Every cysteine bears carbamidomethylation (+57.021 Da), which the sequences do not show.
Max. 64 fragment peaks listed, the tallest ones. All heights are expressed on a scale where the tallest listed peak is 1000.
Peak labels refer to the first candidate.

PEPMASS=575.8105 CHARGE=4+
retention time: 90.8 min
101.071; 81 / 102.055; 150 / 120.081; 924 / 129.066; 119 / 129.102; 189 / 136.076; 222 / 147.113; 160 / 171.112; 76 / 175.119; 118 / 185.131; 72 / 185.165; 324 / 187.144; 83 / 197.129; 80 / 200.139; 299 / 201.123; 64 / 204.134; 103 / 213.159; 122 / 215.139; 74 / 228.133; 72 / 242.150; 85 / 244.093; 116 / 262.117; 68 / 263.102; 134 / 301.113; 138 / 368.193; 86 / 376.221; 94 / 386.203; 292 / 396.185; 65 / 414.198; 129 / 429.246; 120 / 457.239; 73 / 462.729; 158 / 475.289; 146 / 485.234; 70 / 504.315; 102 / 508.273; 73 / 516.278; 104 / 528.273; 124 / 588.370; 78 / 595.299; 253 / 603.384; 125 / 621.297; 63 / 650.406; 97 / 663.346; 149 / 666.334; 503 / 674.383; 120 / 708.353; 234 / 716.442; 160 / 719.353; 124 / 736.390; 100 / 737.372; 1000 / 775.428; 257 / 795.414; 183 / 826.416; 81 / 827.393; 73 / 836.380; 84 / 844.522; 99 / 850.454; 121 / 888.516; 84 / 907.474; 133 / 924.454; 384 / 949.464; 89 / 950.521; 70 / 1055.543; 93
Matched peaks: 147.11 -> y1, 376.22 -> y4, 475.29 -> y5, 588.37 -> y6, 716.44 -> y8, 719.35 -> b13^2, 129.10 -> y1-H2O, 200.14 -> y2-H2O, 201.12 -> y2-NH3, 102.06 -> imm E, 120.08 -> imm F
ID: KVLSDM[Oxidation]AIHEPEAFGALVSAAK
Certainty: 90%
Mods: oxidation on M6
Molecular formula: C102H166N26O32S
Calculated mass: 2299.1882 Da
Precursor error: +10.7 ppm
Matched intensity: 23%
Cleavages seen: 6 of 21
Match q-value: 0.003
Precursor neutral mass: 2299.213 Da
Order taken from the database: K1-A13, G15-A16, S19-A21
Another precursor seems to contribute: TEVLEAEEYFSPGQK, charge 3, m/z 576.28; its peaks: 429.25 -> y4, 516.28 -> y5, 663.35 -> y6, 826.42 -> y7

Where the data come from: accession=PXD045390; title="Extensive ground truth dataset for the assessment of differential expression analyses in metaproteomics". Enzyme: trypsin. The fragmentation method was HCD, and the measurements were made on Orbitrap Exploris 480.